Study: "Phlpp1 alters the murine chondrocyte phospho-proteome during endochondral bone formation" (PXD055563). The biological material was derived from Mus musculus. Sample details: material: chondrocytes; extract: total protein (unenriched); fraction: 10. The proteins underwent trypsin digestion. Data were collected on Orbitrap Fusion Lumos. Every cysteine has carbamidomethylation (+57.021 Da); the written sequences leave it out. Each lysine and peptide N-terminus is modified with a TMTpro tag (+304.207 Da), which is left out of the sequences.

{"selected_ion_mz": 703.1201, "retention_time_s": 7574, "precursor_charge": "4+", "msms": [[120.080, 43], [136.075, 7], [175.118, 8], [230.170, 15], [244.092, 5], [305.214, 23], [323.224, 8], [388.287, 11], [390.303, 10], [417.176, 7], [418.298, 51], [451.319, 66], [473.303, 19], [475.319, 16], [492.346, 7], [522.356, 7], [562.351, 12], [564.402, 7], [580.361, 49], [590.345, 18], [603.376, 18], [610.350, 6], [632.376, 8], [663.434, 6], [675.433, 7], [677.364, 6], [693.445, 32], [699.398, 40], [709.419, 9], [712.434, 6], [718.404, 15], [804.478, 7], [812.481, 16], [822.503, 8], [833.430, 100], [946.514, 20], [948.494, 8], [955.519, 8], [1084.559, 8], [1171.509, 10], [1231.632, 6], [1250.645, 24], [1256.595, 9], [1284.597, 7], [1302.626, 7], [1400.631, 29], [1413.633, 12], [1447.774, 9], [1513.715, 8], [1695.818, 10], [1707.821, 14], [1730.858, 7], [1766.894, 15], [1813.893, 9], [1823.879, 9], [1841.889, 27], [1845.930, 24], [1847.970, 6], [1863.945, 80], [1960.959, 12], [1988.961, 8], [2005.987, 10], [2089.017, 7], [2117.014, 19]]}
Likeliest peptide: IGQDDLPGFDLISQFQIEK, carrying a calcium ion in place of two protons (+37.947 Da) at an undetermined site
Certainty: very likely, 90%
Close rivals: nothing close
Source protein: Collagen alpha-1(IX) chain (Col9a1, Q05722)
Measured neutral mass: 2808.451 Da
Explained peaks:
120.08 → imm(F)
244.09 → internal QD
305.21 → tag ion
390.30 → a1
418.30 → b1
451.32 → y1
475.32 → b2
562.35 → y2-H2O
580.36 → y2
603.38 → b3
675.43 → y3-H2O
693.45 → y3
718.40 → b4
804.48 → y4-NH3
833.43 → b5
946.51 → b6
1400.63 → b10
1513.72 → b11
1695.82 → b13-H2O
1766.89 → y12
1813.89 → a14
1823.88 → b14-H2O
1841.89 → b14
1845.93 → y13-H2O
1863.95 → y13
1960.96 → a15
1988.96 → b15
2089.02 → a16
2117.01 → b16